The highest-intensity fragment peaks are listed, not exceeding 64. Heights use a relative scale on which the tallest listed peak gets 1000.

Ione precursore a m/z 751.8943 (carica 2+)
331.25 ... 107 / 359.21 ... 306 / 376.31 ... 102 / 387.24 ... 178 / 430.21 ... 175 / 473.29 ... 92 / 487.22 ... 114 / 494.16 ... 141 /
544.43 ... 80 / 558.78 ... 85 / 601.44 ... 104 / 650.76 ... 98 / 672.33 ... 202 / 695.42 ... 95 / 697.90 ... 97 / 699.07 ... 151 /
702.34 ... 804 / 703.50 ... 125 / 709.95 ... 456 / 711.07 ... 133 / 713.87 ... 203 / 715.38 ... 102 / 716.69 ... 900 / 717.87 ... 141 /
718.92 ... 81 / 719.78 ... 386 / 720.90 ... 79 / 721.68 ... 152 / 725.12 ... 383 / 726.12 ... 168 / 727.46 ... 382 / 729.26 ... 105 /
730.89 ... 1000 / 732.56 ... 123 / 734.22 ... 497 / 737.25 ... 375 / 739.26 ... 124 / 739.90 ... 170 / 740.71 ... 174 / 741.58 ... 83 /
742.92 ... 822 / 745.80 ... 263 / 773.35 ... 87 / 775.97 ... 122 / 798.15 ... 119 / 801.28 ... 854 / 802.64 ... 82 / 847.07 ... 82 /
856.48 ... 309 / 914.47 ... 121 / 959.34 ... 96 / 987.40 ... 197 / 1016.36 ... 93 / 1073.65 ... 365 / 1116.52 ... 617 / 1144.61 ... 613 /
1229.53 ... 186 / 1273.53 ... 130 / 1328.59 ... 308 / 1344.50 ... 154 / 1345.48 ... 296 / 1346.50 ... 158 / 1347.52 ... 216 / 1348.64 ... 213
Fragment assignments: {"y3": 387.24, "y5": 702.34, "y8": 959.34, "y9": 1016.36, "y10": 1073.65, "y11": 1144.61, "b1": 359.21, "b2": 430.21, "b3": 487.22, "b4": 544.43, "b6": 672.33, "b7": 801.28, "b8": 987.40, "b9": 1116.52, "b10": 1229.53, "b11": 1328.59, "a1": 331.25, "a7": 773.35, "parent-H2O 2+": 742.92, "y5 iso1": 703.50}
Sequences that fit:
#1 (tmt)-EAGGGAEWELVR [0.99]
PTMs: a TMT 6/10/11-plex tag on the N-terminus
Formula: C63[13C]4H104N17[15N]O21
Theoretical neutral mass: 1501.7728 Da
Mass error: +0.8 ppm
Explained intensity: 40%
Bonds covered: 10 of 11
Protein match: Uncharacterized protein (Ahcyl2, Q3TMT7)
Protein positions: 9-20
Taxon: Mus musculus
Observed mass: 1501.774 Da
Residues the ladder does not order: G5-A6

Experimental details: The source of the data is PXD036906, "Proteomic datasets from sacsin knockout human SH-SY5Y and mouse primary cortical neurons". The sample analysed here came from Mus musculus. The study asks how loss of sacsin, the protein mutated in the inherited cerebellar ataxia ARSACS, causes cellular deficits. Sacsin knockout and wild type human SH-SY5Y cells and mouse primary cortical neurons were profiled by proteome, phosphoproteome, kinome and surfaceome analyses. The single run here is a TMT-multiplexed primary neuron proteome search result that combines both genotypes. Proteolytic enzyme: trypsin. For these spectra the fragmentation method was CID. MS2 resolution: low (0.5 m/z tolerance).